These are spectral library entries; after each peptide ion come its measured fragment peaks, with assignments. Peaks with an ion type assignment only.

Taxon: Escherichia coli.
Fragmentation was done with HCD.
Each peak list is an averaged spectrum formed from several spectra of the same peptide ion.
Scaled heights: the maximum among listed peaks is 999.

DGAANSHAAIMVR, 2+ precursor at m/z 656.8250
101.071 : 64 = internal GA-CO
104.053 : 37 = immonium M
110.072 : 745 = immonium H
112.087 : 50 = immonium R-NH3
115.087 : 41 = internal AA-CO
129.066 : 62 = internal GA
143.082 : 41 = internal AA
145.061 : 57 = a2
158.092 : 92 = y1-NH3
173.056 : 485 = b2
175.119 : 601 = y1
186.087 : 77 = internal AN
200.103 : 35 = internal GAA
202.082 : 63 = internal NS
209.103 : 141 = internal HA
216.098 : 106 = a3
225.098 : 93 = internal SH
226.082 : 46 = b3-H2O
244.093 : 931 = b3
257.161 : 70 = y2-NH3
273.119 : 34 = internal ANS
274.187 : 103 = y2
296.135 : 32 = internal SHA
315.130 : 195 = b4
388.202 : 56 = y3-NH3
399.226 : 285 = y7 2+
405.228 : 323 = y3
412.146 : 50 = b5-NH3
429.173 : 44 = b5
433.737 : 40 = y8-H2O 2+
442.742 : 146 = y8 2+
491.252 : 68 = y9-NH3 2+
498.196 : 66 = b6-H2O
499.178 : 47 = b6-NH3
499.764 : 203 = y9 2+
516.205 : 69 = b6
518.312 : 213 = y4
526.771 : 71 = y10-NH3 2+
535.283 : 307 = y10 2+
570.801 : 115 = y11 2+
589.349 : 599 = y5
590.800 : 104 = y12-NH3 2+
599.312 : 289 = y12 2+
625.268 : 107 = a7
635.253 : 73 = b7-H2O
647.819 : 165 = precursor-H2O 2+
648.313 : 415 = precursor-NH3 2+
653.263 : 117 = b7
660.386 : 999 = y6
696.306 : 44 = a8
724.301 : 135 = b8
795.338 : 133 = b9
797.445 : 664 = y7
884.478 : 574 = y8
908.422 : 107 = b10
981.496 : 70 = y9-NH3
998.520 : 512 = y9
1039.462 : 64 = b11
1069.558 : 185 = y10
Est. probability: 99%

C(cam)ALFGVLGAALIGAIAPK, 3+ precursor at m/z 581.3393
120.081 : 226 = immonium F
129.066 : 75 = internal GA
129.102 : 197 = y1-H2O
130.086 : 84 = y1-NH3
147.113 : 197 = y1
200.103 : 119 = internal GAA
204.080 : 96 = a2
226.155 : 125 = y2-H2O
232.075 : 145 = b2
244.165 : 999 = y2
315.202 : 387 = y3
345.159 : 215 = b3
428.286 : 89 = y4
499.322 : 109 = y5
549.249 : 110 = b5
556.346 : 947 = y6
620.320 : 120 = a6
648.317 : 458 = b6
669.430 : 631 = y7
782.514 : 262 = y8
818.422 : 252 = b8
853.548 : 156 = y9
861.467 : 119 = a9
889.456 : 132 = b9
960.500 : 201 = b10
981.604 : 132 = y11
Est. probability: 99%

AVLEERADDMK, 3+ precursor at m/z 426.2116
101.108 : 27 = immonium K
102.055 : 61 = immonium E
104.053 : 145 = immonium M
112.088 : 28 = immonium R-NH3
129.102 : 483 = y1-H2O
130.086 : 234 = y1-NH3
143.118 : 999 = a2
147.113 : 414 = y1
171.113 : 242 = b2
185.165 : 47 = internal VL-CO
213.160 : 17 = internal VL
215.139 : 78 = internal LE-CO
243.135 : 37 = internal LE
260.143 : 47 = y2-H2O
278.153 : 529 = y2
393.181 : 43 = y3
415.189 : 26 = internal EER
432.698 : 61 = y7 2+
458.200 : 24 = internal RADD
497.218 : 73 = y8 2+
528.279 : 21 = internal LEER
553.761 : 300 = y9 2+
603.300 : 81 = y10 2+
864.390 : 27 = y7
993.425 : 33 = y8
Est. probability: 99%

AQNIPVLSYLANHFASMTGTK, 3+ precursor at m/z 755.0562
169.134 : 321 = internal PV-CO
172.108 : 30 = a2
183.077 : 296 = b2-NH3
183.113 : 77 = internal LS-H2O
197.129 : 406 = internal PV
200.104 : 999 = b2
200.139 : 362 = internal NI-CO
201.124 : 51 = internal LS
228.135 : 99 = internal NI
243.110 : 62 = internal QN
248.161 : 45 = y2
297.120 : 188 = b3-NH3
305.183 : 103 = y3
314.147 : 928 = b3
339.166 : 43 = y7-H2O 2+
356.193 : 31 = internal QNI
397.246 : 105 = internal PVLS
399.236 : 231 = a4
406.231 : 111 = y4
410.204 : 31 = b4-NH3
427.231 : 145 = b4
537.270 : 47 = y5
560.310 : 79 = internal PVLSY
624.302 : 114 = y6
639.321 : 42 = y12 2+
695.341 : 132 = y7
720.852 : 46 = y13 2+
764.368 : 119 = y14 2+
812.403 : 52 = y15-NH3 2+
820.911 : 230 = y15 2+
842.410 : 166 = y8
870.445 : 66 = y16 2+
909.967 : 74 = y17-H2O 2+
910.463 : 144 = y17-NH3 2+
918.972 : 722 = y17 2+
975.514 : 41 = y18 2+
979.469 : 156 = y9
1093.513 : 196 = y10
1147.529 : 36 = y11-NH3
1164.551 : 321 = y11
1277.636 : 217 = y12
1440.699 : 123 = y13
1510.710 : 32 = y14-NH3
1527.734 : 198 = y14
1640.817 : 88 = y15
1836.938 : 36 = y17
Est. probability: 99%

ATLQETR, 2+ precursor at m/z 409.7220
101.071 : 98 = immonium Q
102.055 : 48 = immonium E
112.087 : 68 = immonium R-NH3
145.097 : 375 = a2
155.081 : 115 = b2-H2O
157.109 : 25 = y1-H2O
158.092 : 140 = y1-NH3
173.092 : 263 = b2
175.119 : 449 = y1
187.144 : 370 = internal TL-CO
197.128 : 132 = internal TL-H2O
215.139 : 84 = internal TL
240.098 : 23 = internal QE-H2O
242.150 : 114 = internal LQ
258.108 : 36 = internal QE
258.133 : 55 = y4-H2O 2+
259.140 : 89 = y2-NH3
268.165 : 81 = b3-H2O
276.166 : 485 = y2
387.199 : 58 = y3-H2O
388.183 : 29 = y3-NH3
405.209 : 389 = y3
515.256 : 111 = y4-H2O
516.242 : 305 = y4-NH3
533.267 : 999 = y4
629.326 : 36 = y5-NH3
646.351 : 800 = y5
747.398 : 108 = y6
Est. probability: 99%

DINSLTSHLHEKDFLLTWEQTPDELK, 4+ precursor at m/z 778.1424
213.087 : 114 = internal PD
215.139 : 156 = internal LT
228.134 : 163 = internal IN
229.118 : 381 = b2
230.118 : 52 = internal QT
240.098 : 84 = internal EQ-H2O
258.109 : 53 = internal EQ
260.140 : 124 = internal TW-CO
260.197 : 196 = y2
288.134 : 177 = internal TW
301.162 : 157 = y5 2+
316.129 : 95 = internal WE
342.129 : 231 = internal PDE
343.163 : 136 = b3
351.689 : 79 = y6 2+
371.230 : 73 = y3-H2O
389.239 : 99 = y3
406.711 : 78 = y7-H2O 2+
412.182 : 127 = b4-H2O
430.192 : 135 = b4
443.177 : 57 = internal TPDE
455.214 : 127 = internal PDEL
504.268 : 92 = y4
525.265 : 65 = b5-H2O
564.765 : 109 = y9-NH3 2+
601.319 : 999 = y5
702.368 : 804 = y6
745.870 : 51 = b13 2+
746.384 : 85 = b13 2+ isotope
812.414 : 249 = y7-H2O
813.400 : 432 = y7-NH3
830.427 : 540 = y7
875.941 : 244 = b15 2+
932.482 : 216 = b16 2+
941.458 : 250 = y8-H2O
959.469 : 625 = y8
974.000 : 155 = b17-H2O 2+
974.499 : 209 = b17-NH3 2+
981.497 : 90 = b9
983.008 : 296 = b17 2+
1067.542 : 89 = b18-NH3 2+
1076.040 : 119 = b18 2+
1118.558 : 86 = b10
1127.538 : 64 = y9-H2O
1140.573 : 73 = b19 2+
1145.546 : 302 = y9
1246.596 : 195 = y10
1247.600 : 218 = b11
1359.683 : 79 = y11
Est. probability: 99%